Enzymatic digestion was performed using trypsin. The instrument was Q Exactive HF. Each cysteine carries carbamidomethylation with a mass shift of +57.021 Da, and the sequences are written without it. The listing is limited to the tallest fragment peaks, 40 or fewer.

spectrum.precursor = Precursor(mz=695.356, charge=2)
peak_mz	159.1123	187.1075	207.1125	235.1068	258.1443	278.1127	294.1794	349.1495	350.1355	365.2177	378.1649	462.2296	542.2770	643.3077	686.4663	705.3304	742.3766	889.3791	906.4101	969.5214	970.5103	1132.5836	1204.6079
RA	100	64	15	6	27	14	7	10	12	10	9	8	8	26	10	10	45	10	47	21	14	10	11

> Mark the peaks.
294.1794 y2, 365.2177 y3, 643.3077 y5, 742.3766 y6, 187.1075 b2, 258.1443 b3, 462.2296 y4-H2O, 159.1123 a2, 207.1125 int AY-CO, 235.1068 int AY, 278.1127 int YN, 349.1495 int AYN, 350.1355 int YDA, 378.1649 int VYD

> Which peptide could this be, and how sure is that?
SVAYNIVYDAFK
P(correct): 0.99